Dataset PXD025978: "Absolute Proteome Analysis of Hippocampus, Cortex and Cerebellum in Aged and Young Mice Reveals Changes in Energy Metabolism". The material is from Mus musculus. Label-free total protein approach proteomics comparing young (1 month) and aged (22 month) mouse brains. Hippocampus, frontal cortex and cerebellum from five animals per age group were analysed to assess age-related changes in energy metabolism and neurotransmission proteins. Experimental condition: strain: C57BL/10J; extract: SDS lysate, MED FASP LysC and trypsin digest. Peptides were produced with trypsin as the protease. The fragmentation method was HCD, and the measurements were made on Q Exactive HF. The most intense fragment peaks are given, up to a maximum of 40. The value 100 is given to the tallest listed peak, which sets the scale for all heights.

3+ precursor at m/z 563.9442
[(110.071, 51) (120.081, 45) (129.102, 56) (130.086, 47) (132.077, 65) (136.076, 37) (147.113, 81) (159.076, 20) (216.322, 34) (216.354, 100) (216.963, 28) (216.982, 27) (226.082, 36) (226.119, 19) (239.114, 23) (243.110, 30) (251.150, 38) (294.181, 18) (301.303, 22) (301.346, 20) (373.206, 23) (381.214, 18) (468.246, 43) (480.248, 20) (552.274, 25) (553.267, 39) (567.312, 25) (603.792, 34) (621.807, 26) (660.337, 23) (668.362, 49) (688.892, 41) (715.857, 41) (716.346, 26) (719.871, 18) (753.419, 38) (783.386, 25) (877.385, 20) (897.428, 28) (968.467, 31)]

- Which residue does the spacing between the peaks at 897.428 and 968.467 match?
  Peak-to-peak difference 71.039; matches alanine (A), residue mass 71.037.

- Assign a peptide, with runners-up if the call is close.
  NQQITHANN[Deamidated]TVSSFK
Conf.: highly likely

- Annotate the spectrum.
  147.113: y1
129.102: y1-H2O
110.071: H immonium
668.362: y6
130.086: y1-NH3
120.081: F immonium
468.246: y4
553.267: y10++
226.082: b2-NH3
603.792: y11++
968.467: y9
243.110: b2
897.428: y8
567.312: y5
783.386: y7
239.114: internal TH
660.337: y12++
294.181: y2
381.214: y3

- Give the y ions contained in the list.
  y1, y2, y3, y4, y5, y6, y7, y8, y9, y10, y11 and y12.

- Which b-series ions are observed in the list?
  b2.

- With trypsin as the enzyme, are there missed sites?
  No missed sites.

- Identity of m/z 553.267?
  The m/z 553.267 peak is y10++, meaning the last 10 residues (HANNTVSSFK), charge 2+.